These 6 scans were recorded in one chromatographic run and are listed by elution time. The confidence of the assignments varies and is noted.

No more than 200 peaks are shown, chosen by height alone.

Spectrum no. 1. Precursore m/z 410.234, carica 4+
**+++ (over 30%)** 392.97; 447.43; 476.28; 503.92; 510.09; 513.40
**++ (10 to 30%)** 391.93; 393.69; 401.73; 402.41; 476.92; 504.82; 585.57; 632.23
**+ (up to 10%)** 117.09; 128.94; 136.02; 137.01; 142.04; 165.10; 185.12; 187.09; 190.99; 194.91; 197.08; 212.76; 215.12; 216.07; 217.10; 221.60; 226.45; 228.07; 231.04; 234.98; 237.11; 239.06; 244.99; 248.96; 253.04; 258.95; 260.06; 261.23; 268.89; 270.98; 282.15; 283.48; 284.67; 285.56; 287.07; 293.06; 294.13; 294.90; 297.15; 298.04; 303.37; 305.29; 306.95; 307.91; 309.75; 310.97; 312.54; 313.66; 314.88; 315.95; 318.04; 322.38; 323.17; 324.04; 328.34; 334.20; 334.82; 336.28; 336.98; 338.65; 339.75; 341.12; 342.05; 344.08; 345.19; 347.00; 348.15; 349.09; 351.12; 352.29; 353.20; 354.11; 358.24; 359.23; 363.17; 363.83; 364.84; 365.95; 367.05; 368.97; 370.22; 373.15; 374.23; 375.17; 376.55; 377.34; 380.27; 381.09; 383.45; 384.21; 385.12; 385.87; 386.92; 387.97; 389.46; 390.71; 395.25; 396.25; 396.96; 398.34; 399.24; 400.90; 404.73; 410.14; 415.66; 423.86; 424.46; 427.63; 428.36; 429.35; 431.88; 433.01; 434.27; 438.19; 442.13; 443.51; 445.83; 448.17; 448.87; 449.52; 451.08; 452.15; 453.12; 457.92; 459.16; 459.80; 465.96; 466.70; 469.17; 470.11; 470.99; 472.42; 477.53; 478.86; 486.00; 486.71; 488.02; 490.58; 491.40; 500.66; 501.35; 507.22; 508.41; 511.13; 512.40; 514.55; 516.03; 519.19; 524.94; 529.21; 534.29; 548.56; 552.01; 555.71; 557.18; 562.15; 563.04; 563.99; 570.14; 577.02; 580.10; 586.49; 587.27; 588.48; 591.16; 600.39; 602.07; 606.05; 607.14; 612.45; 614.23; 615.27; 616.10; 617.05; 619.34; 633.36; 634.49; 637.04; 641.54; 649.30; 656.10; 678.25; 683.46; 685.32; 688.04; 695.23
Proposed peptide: KVIQYLAHVASSH(+57.02)K [0.25]; or KVIQYLAH(+57.02)VASSHK [0.10]; or another sequence or form [0.65]
The peaks do not settle the modification site.
Precursor neutral mass: 1636.907 Da
Peak assignments, taking the likeliest candidate: 503.92 y9++, 447.43 y8++, 585.57 y10++, 632.23 b5+, 633.36 b5+ isotope

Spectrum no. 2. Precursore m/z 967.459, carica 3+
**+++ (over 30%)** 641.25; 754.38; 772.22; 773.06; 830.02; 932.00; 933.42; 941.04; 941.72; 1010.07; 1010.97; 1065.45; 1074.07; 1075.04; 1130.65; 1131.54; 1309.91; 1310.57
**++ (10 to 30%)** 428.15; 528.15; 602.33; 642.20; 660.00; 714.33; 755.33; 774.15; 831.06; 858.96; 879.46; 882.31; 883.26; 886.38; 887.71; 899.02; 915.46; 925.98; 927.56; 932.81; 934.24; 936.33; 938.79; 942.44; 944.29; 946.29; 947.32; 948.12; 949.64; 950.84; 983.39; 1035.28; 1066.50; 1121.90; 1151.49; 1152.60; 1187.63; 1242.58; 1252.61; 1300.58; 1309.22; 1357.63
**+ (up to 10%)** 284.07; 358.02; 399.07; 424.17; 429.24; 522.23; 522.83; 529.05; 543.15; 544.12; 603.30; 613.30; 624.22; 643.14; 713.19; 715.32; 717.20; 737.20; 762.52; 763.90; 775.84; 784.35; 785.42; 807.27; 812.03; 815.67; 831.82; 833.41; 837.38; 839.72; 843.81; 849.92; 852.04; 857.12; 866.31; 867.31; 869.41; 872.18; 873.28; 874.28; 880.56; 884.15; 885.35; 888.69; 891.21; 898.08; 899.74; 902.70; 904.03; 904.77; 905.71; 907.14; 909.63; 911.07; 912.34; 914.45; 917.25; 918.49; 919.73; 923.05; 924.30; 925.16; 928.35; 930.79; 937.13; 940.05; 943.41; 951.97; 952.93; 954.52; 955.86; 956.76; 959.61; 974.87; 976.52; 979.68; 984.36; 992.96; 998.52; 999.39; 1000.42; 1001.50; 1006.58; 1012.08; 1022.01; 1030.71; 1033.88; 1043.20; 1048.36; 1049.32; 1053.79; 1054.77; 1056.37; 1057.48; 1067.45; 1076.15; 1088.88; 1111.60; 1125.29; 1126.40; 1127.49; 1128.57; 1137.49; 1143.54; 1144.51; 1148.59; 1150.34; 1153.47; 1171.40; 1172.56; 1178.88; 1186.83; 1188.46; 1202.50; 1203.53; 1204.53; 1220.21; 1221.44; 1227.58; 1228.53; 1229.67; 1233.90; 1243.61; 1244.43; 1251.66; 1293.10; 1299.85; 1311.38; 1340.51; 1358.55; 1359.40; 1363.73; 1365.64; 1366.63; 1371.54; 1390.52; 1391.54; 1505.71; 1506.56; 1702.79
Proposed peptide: (+57.02)-ILDELLQTC(+57.02)VDPQDC(+57.02)PVC(+57.02)EVAGRR [0.75]; or another sequence or form [0.25]
Precursor neutral mass: 2899.355 Da
Peak assignments: 830.02 y14++, 772.22 y13++, 1010.07 y17++, 1074.07 y18++, 641.25 b5+, 1130.65 y19++, 754.38 b6+, 602.33 y10++, 1309.22 y22++, 879.46 y15++, 983.39 b8+, 528.15 b4+, 946.29 y8+, 755.33 b6+ isotope, 660.00 y11++, 882.31 b7+, 1357.63 b11+, 1242.58 b10+, 529.05 b4+ isotope, 1358.55 b11+ isotope, 984.36 b8+ isotope, 1243.61 b10+ isotope, 1143.54 b9+

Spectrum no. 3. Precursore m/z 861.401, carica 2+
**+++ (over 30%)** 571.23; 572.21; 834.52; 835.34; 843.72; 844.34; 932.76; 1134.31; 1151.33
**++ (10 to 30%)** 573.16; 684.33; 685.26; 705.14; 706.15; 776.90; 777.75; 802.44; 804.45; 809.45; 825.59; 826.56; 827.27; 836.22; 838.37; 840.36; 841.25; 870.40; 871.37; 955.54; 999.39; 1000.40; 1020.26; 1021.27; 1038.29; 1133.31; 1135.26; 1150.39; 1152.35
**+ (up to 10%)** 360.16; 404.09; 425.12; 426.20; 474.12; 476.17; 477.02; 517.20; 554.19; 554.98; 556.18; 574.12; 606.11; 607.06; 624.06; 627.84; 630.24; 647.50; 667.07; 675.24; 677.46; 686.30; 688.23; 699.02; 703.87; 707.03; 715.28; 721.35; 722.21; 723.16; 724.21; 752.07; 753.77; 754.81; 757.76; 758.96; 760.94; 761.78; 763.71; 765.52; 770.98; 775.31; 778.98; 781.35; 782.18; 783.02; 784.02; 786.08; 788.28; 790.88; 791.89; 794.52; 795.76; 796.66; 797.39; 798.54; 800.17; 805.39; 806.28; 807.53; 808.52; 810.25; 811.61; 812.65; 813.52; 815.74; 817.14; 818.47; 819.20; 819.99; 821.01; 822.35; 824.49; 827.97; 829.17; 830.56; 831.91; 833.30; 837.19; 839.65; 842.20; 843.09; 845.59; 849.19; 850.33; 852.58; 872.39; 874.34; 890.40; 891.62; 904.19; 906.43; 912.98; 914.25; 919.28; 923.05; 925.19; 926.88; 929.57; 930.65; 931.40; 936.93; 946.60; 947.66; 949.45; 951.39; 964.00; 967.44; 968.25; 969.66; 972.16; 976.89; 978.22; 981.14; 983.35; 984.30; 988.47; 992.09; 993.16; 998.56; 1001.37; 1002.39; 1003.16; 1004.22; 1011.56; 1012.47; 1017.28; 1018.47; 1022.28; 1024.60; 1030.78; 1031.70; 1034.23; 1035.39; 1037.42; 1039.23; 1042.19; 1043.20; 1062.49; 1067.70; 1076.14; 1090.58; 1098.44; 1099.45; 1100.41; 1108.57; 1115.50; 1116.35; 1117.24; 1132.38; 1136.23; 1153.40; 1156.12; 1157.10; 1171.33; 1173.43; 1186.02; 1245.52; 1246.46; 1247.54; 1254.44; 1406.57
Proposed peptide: NSN(+0.98)C(+57.02)FVEWIPNNVK [0.85]; or another sequence or form [0.15]
Precursor neutral mass: 1720.787 Da | Order taken from the database: N3-C4, N12-K14
Peak assignments: 571.23 y5+, 1151.33 b9+, 1134.31 b9-NH3+, 1133.31 b9-H2O+, 1152.35 b9+ isotope, 999.39 y8+, 684.33 y6+, 1135.26 b9-NH3+ isotope, 1038.29 b8+, 1021.27 b8-NH3+, 705.14 b6-H2O+, 804.45 y13++, 1020.26 b8-H2O+, 870.40 y7+, 852.58 prec-H2O++, 760.94 y12++, 607.06 b5-NH3+, 1022.28 b8-NH3+ isotope, 1039.23 b8+ isotope, 1245.52 y10+, 624.06 b5+, 360.16 y3+, 474.12 y4+, 606.11 b5-H2O+

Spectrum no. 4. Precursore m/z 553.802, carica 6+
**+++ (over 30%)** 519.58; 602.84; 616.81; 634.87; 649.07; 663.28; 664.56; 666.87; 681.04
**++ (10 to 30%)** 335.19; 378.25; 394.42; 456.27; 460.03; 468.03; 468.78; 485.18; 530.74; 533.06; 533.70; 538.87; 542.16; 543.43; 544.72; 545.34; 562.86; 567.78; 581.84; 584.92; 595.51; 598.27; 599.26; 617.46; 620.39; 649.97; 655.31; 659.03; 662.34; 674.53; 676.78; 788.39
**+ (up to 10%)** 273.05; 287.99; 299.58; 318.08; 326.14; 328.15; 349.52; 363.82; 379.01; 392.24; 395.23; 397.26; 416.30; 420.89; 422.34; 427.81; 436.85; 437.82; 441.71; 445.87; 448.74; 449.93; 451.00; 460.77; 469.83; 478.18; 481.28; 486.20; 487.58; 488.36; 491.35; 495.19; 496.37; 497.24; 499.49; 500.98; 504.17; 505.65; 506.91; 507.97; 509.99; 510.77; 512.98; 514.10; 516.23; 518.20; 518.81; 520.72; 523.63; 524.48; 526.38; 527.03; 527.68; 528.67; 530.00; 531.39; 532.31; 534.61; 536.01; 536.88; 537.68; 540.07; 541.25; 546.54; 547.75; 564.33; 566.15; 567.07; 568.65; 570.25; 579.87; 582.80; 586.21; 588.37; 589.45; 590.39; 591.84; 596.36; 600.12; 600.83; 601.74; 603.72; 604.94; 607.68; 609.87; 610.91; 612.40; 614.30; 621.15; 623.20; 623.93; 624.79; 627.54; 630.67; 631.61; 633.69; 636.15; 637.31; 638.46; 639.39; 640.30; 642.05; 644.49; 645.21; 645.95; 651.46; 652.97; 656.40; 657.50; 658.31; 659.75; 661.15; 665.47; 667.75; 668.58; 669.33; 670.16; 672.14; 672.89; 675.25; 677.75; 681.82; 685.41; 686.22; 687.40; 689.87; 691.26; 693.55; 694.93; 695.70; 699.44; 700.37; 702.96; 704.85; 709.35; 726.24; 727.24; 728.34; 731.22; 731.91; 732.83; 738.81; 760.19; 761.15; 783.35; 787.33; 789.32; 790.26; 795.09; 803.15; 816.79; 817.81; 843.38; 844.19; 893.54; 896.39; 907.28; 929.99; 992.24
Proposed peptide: KVADALANAAGHLDDLPGALSALSDLHAH(+57.02)KLR [0.30]; or KVADALANAAGHLDDLPGALSALSDLH(+57.02)AHKLR [0.20]; or KVADALANAAGHLDDLPGALSALSDLHAHK(+57.02)LR [0.10]; or KVADALANAAGHLDDLPGALSALSD(+57.02)LHAHKLR [0.05]; or another sequence or form [0.35]
The peaks do not settle the modification site.
Precursor neutral mass: 3316.768 Da
Peak assignments, taking the likeliest candidate: 663.28 y5-H2O+, 616.81 b13++, 788.39 b16++, 674.53 b14++, 485.18 b5+, 598.27 b6+, 335.19 b7++, 416.30 y3+

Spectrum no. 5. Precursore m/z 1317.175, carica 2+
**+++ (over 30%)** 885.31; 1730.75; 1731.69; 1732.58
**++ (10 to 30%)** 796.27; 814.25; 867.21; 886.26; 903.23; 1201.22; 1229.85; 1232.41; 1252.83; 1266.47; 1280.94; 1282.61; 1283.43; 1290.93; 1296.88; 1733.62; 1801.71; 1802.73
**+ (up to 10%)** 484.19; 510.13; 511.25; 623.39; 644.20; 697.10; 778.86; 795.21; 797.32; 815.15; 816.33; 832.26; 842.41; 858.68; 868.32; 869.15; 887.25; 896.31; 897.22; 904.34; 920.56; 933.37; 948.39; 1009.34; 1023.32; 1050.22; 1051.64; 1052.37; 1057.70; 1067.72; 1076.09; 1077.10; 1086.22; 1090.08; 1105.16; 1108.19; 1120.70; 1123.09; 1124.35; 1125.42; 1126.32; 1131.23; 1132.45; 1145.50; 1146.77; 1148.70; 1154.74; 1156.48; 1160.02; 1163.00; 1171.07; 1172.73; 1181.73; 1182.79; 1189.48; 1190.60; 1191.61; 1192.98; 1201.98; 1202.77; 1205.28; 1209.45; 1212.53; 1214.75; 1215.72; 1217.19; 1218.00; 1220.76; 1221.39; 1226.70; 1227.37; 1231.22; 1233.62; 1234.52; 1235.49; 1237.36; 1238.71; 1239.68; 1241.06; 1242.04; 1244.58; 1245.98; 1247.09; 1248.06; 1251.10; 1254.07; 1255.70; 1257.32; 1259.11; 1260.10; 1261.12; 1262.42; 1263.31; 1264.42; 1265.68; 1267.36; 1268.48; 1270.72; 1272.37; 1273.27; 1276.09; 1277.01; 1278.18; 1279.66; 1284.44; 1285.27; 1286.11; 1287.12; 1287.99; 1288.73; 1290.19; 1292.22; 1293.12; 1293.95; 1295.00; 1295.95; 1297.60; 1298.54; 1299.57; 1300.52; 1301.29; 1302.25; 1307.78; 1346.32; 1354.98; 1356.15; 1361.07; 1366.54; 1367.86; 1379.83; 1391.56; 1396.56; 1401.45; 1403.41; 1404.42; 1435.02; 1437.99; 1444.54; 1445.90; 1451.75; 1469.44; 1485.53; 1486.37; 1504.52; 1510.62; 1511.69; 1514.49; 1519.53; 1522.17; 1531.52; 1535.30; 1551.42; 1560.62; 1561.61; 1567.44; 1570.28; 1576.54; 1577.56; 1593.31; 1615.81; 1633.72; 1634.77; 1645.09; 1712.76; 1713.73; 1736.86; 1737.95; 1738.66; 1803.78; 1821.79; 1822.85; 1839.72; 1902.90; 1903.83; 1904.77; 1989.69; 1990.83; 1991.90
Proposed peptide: (+57.02)-LTLVC(+57.02)STAPGPLELDLTGDLESFK [0.70]; or another sequence or form [0.30]
Precursor neutral mass: 2632.335 Da
Peak assignments: 1731.69 y16+ isotope, 1730.75 y16+, 885.31 b8-H2O+, 886.26 b8-H2O+ isotope, 1802.73 y17+ isotope, 814.25 b7-H2O+, 1232.41 y23++, 1801.71 y17+, 903.23 b8+, 1125.42 y21++, 484.19 b4+, 795.21 y7+, 1124.35 y10+, 644.20 b5+, 815.15 b7-H2O+ isotope, 1633.72 y15+, 904.34 b8+ isotope, 1366.54 y12+, 1634.77 y15+ isotope, 896.31 y8+, 1009.34 y9+, 832.26 b7+, 1903.83 y18+ isotope, 510.13 y4+, 897.22 y8+ isotope, 1902.90 y18+, 1396.56 b13+, 1712.76 y16-H2O+

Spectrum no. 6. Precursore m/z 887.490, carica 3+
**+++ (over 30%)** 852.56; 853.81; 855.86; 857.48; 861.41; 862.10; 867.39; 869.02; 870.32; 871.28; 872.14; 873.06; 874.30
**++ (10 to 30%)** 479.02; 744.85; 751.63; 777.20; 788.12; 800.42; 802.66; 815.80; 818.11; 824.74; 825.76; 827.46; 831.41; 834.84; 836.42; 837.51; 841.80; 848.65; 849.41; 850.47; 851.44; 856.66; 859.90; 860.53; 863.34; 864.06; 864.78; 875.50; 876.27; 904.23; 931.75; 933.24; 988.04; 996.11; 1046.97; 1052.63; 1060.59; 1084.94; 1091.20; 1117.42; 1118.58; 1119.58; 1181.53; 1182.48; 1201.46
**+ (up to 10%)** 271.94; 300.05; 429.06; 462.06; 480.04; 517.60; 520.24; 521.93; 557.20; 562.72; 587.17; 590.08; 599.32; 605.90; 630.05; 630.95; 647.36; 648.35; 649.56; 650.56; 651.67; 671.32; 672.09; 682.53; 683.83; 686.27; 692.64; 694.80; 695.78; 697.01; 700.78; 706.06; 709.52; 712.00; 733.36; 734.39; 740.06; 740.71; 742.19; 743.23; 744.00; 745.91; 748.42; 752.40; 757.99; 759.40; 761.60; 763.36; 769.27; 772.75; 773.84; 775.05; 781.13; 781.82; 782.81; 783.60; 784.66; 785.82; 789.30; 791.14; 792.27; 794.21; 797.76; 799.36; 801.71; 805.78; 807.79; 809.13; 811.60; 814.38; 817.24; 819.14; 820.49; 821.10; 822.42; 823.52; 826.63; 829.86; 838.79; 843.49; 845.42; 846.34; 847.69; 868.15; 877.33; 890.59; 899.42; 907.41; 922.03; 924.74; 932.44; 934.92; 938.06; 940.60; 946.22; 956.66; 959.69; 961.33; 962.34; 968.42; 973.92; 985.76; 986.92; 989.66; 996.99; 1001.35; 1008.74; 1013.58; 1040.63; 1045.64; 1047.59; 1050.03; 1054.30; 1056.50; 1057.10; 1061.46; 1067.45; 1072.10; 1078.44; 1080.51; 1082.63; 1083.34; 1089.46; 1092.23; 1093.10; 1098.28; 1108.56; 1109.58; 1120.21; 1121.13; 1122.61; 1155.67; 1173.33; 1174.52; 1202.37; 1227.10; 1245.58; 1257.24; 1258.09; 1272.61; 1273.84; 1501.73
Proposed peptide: (+57.02)-IEKELETVC(+57.02)NDVLALLDKFLIK [0.55]; or IE(+57.02)KELETVC(+57.02)NDVLALLDKFLIK [0.10]; or another sequence or form [0.35]
The peaks do not settle the modification site.
Precursor neutral mass: 2659.448 Da
Peak assignments, taking the likeliest candidate: 872.14 y15-H2O++, 788.12 y20+++, 1181.53 y20++, 1117.42 y19++, 831.41 y14++, 836.42 b14++, 1052.63 y18++, 1201.46 b20++, 827.46 b14-H2O++, 744.85 b12++, 996.11 y17++, 751.63 y13++, 1060.59 y9+, 931.75 y16++, 1061.46 y9+ isotope, 799.36 b6+, 989.66 y8+, 557.20 b4+, 648.35 y5+

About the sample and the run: The proteins had been digested by trypsin. Fragmentation | CID. Fragment masses are of low resolution, good to about 0.5 m/z.